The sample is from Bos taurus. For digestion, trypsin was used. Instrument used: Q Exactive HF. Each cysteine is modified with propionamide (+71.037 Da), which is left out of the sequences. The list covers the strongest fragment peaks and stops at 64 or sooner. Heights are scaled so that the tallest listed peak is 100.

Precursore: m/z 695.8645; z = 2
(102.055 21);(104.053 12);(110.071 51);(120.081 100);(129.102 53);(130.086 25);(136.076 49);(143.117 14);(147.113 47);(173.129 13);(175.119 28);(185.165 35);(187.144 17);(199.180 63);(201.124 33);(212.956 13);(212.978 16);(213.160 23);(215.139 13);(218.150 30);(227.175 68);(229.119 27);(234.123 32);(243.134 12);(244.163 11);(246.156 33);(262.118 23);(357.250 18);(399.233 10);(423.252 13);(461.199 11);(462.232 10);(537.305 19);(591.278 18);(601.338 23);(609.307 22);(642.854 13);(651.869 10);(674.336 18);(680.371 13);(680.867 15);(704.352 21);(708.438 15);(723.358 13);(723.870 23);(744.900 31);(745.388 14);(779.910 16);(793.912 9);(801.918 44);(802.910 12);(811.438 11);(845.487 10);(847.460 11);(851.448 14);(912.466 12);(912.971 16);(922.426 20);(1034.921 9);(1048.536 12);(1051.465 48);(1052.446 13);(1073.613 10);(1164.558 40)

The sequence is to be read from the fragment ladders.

The precursor appears at m/z 695.8645 with charge 2+; its neutral mass is 1389.714 Da.

Beginning at water plus a proton (19.018), read the y ions from the C-terminus:
y1 175.119: +156.101 = R
y2 246.156: +71.037 = A
y4 462.232: +216.076 = a gap consistent with D + T, or E + S
y5 591.278: +129.046 = E
y6 704.352: +113.074 = L/I
y 922.426: +218.074 = a gap consistent with A + M(+15.99), or M + S
y 1051.465: +129.039 = E
y 1164.558: +113.093 = L/I
Subtract the last y ion from the whole peptide (MH+): 226.16 = tentatively L/I + L/I

Putting the steps together: (226.16 Da)LE(218.074 Da)LE(216.076 Da)AR. This is not a full sequence. Read L as L or I.

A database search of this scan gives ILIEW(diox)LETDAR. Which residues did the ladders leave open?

226.16: IL, 226.168 by calculation
218.074: W(diox), 218.069 by calculation
216.076: TD, 216.075 by calculation
Its calculated mass is 1389.714 Da, and the precursor gives 1389.714.

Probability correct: 90%
Identified fragments:
* 102.06 = immonium E
* 175.12 = y1
* 199.18 = a2
* 227.18 = b2
* 246.16 = y2
* 461.20 = int IEW(diox)
* 462.23 = y4
* 591.28 = y5
* 704.35 = y6
* 922.43 = y7
* 1051.47 = y8
* 1164.56 = y9